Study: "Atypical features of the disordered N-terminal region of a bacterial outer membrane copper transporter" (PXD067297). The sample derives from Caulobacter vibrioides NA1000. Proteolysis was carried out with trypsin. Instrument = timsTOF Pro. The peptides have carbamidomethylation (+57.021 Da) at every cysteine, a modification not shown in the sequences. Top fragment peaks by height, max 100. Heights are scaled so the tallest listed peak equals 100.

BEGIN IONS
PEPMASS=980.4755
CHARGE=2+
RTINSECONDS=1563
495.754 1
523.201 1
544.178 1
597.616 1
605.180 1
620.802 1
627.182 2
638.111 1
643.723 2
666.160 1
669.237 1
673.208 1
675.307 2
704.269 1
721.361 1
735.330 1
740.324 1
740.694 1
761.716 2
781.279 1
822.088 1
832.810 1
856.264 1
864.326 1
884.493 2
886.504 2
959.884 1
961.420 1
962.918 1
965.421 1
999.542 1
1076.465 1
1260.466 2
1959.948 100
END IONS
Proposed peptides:
1. ANSEPLYADDPTLAGNRR, about even, 60%
Observed mass: 1958.936 Da
Identified fragments: 884.493: y8 | 999.542: y9 +D | 961.420: b9 | 1076.465: b10 +D | 1959.948: p